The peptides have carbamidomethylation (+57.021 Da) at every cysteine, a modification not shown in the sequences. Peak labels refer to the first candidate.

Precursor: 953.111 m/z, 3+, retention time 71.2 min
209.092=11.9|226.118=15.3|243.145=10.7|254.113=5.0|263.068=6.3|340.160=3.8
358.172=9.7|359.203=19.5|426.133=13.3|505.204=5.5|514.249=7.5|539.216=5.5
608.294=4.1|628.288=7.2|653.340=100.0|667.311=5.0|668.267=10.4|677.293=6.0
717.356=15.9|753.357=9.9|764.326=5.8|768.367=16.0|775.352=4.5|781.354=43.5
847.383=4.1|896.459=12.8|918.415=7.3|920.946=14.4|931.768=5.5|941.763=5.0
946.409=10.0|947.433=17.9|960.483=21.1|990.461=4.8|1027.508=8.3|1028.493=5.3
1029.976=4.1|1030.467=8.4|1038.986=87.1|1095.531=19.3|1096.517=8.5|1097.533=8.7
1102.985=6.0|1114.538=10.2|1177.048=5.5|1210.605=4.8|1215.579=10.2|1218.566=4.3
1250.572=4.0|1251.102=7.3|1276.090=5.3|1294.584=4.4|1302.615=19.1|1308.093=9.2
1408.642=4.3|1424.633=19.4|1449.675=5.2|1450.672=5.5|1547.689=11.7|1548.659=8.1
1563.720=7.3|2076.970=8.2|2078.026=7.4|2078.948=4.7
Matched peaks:
653.340 → y5
768.367 → y6 +D
896.459 → y7 +K
1027.508 → y8 +M
514.249 → y8++
1114.538 → y9 +S
1215.579 → y10 +T
608.294 → y10++
1302.615 → y11 +S
1449.675 → y12 +F
1563.720 → y13 +N
990.461 → y17++
2076.970 → y18 +P
1038.986 → y18++
1095.531 → y19++ +I
1177.048 → y20++ +Y
1250.572 → y21++ +M[+15.9949]
1308.093 → y22++ +D
243.145 → b2 +NK
358.172 → b3 +D
505.204 → b4 +M[+15.9949]
668.267 → b5 +Y
781.354 → b6 +I
1294.584 → b11
1408.642 → b12 +N
1102.985 → b19++
1096.517 → y9-H2O
1029.976 → y18-H2O++
1030.467 → y18-NH3++
1276.090 → y22-CH4SO++
226.118 → b2-NH3
340.160 → b3-H2O
717.356 → b6-CH4SO
764.326 → b6-NH3
753.357 → a6
947.433 → precursor-NH3+++
263.068 → internal DM[+15.9949]
426.133 → internal DM[+15.9949]Y
539.216 → internal DM[+15.9949]YI
628.288 → internal PSSLEN
1450.672 → y12 isotope
Match: NKDM[+15.9949]YIPSSLENFSTSMKDPAFYR (99%)
Mods: oxidation on M4
Molecular formula: C126H189N31O41S2
Calculated monoisotopic mass: 2856.3099 Da
Share of listed intensity explained: 74%
Backbone bonds with an ion: 15 of 23
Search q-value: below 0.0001
Source protein: Uncharacterized protein (A0A7M7TCF4)
Species: Nasonia vitripennis
Observed mass: 2856.311 Da
Residues whose order the peaks leave open: N1-K2, S8-E11, P20-R24

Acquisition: This sample is of Nasonia vitripennis origin. Cleavage enzyme: trypsin. MS instrument: Q Exactive HF.